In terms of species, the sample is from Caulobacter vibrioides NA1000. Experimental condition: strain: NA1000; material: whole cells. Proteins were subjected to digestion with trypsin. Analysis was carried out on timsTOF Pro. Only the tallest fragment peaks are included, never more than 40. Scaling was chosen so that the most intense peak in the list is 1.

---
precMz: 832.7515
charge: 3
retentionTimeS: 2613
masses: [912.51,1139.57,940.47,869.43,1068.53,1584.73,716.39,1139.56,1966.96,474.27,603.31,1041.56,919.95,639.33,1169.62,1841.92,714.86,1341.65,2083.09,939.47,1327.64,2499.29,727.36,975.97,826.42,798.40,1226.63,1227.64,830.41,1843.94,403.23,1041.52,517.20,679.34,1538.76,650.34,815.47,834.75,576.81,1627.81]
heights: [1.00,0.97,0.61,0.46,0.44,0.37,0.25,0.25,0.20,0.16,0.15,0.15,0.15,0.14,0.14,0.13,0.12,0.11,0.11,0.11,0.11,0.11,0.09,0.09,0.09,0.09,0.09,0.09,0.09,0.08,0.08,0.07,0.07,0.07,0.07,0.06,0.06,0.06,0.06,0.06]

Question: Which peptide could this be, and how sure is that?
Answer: TPEQALSAAAQAMGQEPVIEADLR [firm]

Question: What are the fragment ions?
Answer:
- 403.23: y3
- 474.27: y4
- 576.81: y10-NH3^2+
- 603.31: y5
- 679.34: y12^2+
- 714.86: y13^2+
- 716.39: y6
- 727.36: b7
- 798.40: b8
- 815.47: y7
- 869.43: b9
- 912.51: y8
- 919.95: y18-H2O^2+
- 940.47: b10
- 1041.56: y9
- 1068.53: b11
- 1139.57: b12
- 1169.62: y10
- 1226.63: y11
- 1227.64: y11 M+1
- 1327.64: b14
- 1538.76: y14-H2O
- 1584.73: b16
- 1627.81: y15

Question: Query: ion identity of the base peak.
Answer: The annotation at m/z 912.51 is y8, which stands for the last 8 residues (PVIEADLR), charge 1+.

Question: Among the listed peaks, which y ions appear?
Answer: y3, y4, y5, y6, y7, y8, y9, y10, y11, y12, y13 and y15.